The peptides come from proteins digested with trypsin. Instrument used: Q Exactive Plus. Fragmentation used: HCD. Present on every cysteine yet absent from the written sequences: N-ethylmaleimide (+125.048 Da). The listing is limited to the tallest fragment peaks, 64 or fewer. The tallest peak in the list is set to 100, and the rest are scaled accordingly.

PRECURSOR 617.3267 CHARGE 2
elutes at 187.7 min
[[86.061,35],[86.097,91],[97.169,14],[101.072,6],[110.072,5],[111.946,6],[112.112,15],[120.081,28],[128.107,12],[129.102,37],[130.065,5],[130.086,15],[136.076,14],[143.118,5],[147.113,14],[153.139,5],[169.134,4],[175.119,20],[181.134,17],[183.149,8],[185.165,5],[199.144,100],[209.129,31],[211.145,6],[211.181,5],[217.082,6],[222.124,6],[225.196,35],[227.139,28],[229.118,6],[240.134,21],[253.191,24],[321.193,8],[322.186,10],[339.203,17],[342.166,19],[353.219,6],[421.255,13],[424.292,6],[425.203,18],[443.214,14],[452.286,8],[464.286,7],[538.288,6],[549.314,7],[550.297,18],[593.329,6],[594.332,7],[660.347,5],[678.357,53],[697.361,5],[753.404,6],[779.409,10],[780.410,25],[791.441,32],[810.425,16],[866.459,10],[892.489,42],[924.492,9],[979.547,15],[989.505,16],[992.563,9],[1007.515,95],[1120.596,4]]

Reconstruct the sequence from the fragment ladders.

Given a precursor m/z of 617.3267 and a charge of 2+, the neutral mass equals 1232.639 Da.

The y series goes from the C-terminus, and its starting value is water plus a proton (19.018):
y1 175.119: +156.101 = R
y2 322.186: +147.067 = F
y3 421.255: +99.069 = V
y4 550.297: +129.042 = E
y5 678.357: +128.060 = Q
y6 791.441: +113.084 = L/I
y7 892.489: +101.048 = T
y8 1007.515: +115.026 = D
y9 1120.596: +113.081 = L/I
The last y ion falls 113.05 short of MH+, which corresponds to A with the terminal +42.01

Take a proton (1.007) as the start and read the b series from the N-terminus:
b? 227.139: +226.132 = a gap, left open
b? 342.166: +115.027 = D
b? 443.214: +101.048 = T

Result: (+42.01)-ALDTLQEVFR, 1232.640 Da (calculated). Caveat: nothing in these steps tells L from I.

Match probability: 85%
Assigned peaks:
86.061  a1
86.097  imm(L/I)
101.072  imm(Q)
120.081  imm(F)
175.119  y1
199.144  a2
209.129  b2-18
217.082  internal DT
227.139  b2
229.118  internal LD
322.186  y2
342.166  b3
421.255  y3
425.203  b4-18
443.214  b4
538.288  b5-18
550.297  y4
660.347  y5-18
678.357  y5
791.441  y6
892.489  y7
989.505  y8-18
1007.515  y8
1120.596  y9